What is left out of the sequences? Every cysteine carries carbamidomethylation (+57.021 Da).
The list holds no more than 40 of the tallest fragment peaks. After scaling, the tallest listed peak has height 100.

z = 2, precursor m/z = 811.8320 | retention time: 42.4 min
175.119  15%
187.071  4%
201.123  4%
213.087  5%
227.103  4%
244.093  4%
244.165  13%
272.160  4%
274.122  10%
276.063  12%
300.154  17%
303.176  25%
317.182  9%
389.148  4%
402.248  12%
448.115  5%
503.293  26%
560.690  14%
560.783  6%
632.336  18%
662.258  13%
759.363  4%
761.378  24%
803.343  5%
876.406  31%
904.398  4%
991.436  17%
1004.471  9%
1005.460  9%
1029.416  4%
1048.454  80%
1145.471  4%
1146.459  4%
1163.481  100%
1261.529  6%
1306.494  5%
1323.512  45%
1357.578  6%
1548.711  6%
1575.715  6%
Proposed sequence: ADLCDGDDEETVQR
ID confidence: confident
PTMs: only the fixed ones
Formula: C62H99N19O30S
Error: -1.9 ppm
Neutral mass: 1621.649 Da
Explained peaks: 1163.481 is y10+ | 1048.454 is y9+ | 1323.512 is y11+ | 876.406 is y7+ | 503.293 is y4+ | 303.176 is y2+ | 761.378 is y6+ | 632.336 is y5+ | 300.154 is b3+ | 991.436 is y8+ | 175.119 is y1+ | 662.258 is y11++ | 402.248 is y3+ | 276.063 is int CD | 274.122 is int LC | 1306.494 is y11-NH3+ | 448.115 is int CDGD | 201.123 is int TV | 187.071 is b2+ | 1146.459 is y10-NH3+ | 389.148 is int DLC | 1145.471 is y10-H2O+ | 272.160 is a3+

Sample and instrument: Sample: Homo sapiens. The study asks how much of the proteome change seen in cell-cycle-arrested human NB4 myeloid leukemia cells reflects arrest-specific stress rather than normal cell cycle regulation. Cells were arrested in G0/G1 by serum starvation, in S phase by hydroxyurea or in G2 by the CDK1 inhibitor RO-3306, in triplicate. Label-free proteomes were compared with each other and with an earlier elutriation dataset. Fragmentation: HCD.